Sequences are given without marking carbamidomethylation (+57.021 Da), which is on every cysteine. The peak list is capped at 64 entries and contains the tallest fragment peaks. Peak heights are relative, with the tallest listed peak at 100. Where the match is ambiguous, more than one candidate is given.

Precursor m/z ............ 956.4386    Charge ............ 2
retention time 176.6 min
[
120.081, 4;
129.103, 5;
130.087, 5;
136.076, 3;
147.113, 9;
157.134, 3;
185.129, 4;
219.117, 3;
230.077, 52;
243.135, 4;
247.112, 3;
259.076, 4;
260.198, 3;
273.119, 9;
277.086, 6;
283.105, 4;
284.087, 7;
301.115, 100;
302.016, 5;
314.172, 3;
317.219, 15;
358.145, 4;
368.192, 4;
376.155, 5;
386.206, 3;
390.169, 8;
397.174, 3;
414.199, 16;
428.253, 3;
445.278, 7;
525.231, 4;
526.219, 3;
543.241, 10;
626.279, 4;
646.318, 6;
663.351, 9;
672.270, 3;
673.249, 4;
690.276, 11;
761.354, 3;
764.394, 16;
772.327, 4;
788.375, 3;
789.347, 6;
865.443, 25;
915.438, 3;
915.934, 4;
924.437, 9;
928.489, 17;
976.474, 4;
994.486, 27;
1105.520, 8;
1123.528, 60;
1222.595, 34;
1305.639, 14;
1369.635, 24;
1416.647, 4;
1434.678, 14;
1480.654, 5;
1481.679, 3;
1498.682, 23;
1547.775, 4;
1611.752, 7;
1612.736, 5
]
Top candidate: NDALEM(+15.99)VEETTW(+31.99)QGLK
Match probability: 90%
Molecular formula: C80H126N20O32S
Theoretical neutral mass: 1910.8568 Da
Error: +3.1 ppm
Bond coverage: 14 of 15
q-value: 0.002
From protein: Very long-chain specific acyl-CoA dehydrogenase, mitochondrial (ACADVL, P49748)
Species: Homo sapiens
Observed mass: 1910.863 Da
Annotated peaks:
147.113 → y1 +K
260.198 → y2 +L
317.219 → y3 +G
445.278 → y4 +Q
663.351 → y5 +W(+31.99)
764.394 → y6 +T
865.443 → y7 +T
994.486 → y8 +E
1123.528 → y9 +E
1222.595 → y10 +V
1369.635 → y11 +M(+15.99)
1498.682 → y12 +E
1611.752 → y13 +L
230.077 → b2 +ND
301.115 → b3 +A
414.199 → b4 +L
543.241 → b5 +E
690.276 → b6 +M(+15.99)
789.347 → b7 +V
129.103 → y1-18
130.087 → y1-17
428.253 → y4-17
646.318 → y5-17
976.474 → y8-18
1105.520 → y9-18
1305.639 → y11-64
1434.678 → y12-64
1480.654 → y12-18
283.105 → b3-18
284.087 → b3-17
397.174 → b4-17
525.231 → b5-18
526.219 → b5-17
626.279 → b6-64
672.270 → b6-18
673.249 → b6-17
772.327 → b7-17
273.119 → a3
386.206 → a4
761.354 → a7
924.437 → precursor-64^2
157.134 → internal AL-28
185.129 → internal AL
219.117 → internal M(+15.99)V-28
243.135 → internal LE
247.112 → internal M(+15.99)V
259.076 → internal EM(+15.99)-18
277.086 → internal EM(+15.99)
314.172 → internal ALE
358.145 → internal EM(+15.99)V-18
376.155 → internal EM(+15.99)V
390.169 → internal LEM(+15.99)

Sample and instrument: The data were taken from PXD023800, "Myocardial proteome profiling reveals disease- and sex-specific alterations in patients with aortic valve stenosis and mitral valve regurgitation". The origin of the sample is Homo sapiens. Digestion: trypsin. MS2 fragmentation method: HCD.